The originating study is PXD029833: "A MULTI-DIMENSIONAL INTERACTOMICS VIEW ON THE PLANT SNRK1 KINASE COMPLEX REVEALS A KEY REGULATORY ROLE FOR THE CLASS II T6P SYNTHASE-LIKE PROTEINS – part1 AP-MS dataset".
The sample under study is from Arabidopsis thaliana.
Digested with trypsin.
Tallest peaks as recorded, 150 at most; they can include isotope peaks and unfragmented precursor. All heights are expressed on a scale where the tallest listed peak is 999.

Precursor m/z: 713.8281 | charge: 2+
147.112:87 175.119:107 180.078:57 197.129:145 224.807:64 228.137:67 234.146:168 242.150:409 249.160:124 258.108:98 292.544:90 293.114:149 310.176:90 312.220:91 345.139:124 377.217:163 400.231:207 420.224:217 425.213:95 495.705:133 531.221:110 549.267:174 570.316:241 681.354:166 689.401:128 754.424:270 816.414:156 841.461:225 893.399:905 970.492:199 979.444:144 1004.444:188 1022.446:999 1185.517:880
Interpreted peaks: y(1) +K = 147.112 | y(2) +S = 234.146 | y(3) +W = 420.224 | y(4) +E = 549.267 | y(7) +SEQ = 893.399 | y(8) +E = 1022.446 | y(9) +Y = 1185.517 | b(3) +AGL = 242.150 | y(8)-H2O = 1004.444 | EQ internal = 258.108 | YE internal = 293.114 | SEQ internal = 345.139 | QEWS internal = 531.221
Proposed peptide: AGLYESEQEWSK, probability 99%
Modifications: none; Chemical formula: C63H91N15O23; Precursor mass error: +0.3 ppm; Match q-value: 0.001; Measured neutral mass: 1425.642 Da; Residues the ladder does not order: A1-L3, S6-Q8